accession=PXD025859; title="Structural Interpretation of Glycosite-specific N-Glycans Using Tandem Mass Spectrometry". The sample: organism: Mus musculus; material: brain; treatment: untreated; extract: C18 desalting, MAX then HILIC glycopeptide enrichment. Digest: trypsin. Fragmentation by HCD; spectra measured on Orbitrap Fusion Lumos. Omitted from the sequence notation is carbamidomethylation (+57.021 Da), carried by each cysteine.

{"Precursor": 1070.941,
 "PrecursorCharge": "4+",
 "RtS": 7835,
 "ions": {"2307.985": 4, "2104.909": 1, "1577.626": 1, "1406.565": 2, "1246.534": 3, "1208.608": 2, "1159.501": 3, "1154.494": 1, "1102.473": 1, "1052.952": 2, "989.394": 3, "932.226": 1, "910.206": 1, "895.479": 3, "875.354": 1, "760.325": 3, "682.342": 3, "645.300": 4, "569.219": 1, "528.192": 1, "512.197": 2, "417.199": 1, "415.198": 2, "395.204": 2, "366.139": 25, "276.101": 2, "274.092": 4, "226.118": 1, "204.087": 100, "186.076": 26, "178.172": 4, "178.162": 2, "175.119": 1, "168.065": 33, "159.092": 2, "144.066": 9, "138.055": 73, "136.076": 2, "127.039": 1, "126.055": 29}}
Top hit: LDWLGNCSGLNDDSYGYR, glycosylated (about 2175 Da of glycan, composition uncertain), taking the precursor as the M+1 isotope peak
Probability correct: 0.90
Not ruled out: none
Peak identities: 136.076 Imm-Y, 138.055 HexNAc fragment oxonium, 144.066 HexNAc fragment oxonium, 159.092 Imm-W, 168.065 HexNAc-2H2O oxonium, 175.119 y1, 186.076 HexNAc-H2O oxonium, 204.087 HexNAc oxonium, 366.139 HexHexNAc oxonium, 395.204 y3, 415.198 b3, 512.197 HexHexNAcFuc oxonium, 528.192 Hex2HexNAc oxonium, 645.300 y5, 760.325 y6, 875.354 y7, 989.394 y8, 1052.952 Y0 2+, 1102.473 y9, 1154.494 Y1 2+, 1159.501 y10, 1246.534 y11, 1406.565 y12, 1577.626 y14, 2104.909 Y0, 2307.985 Y1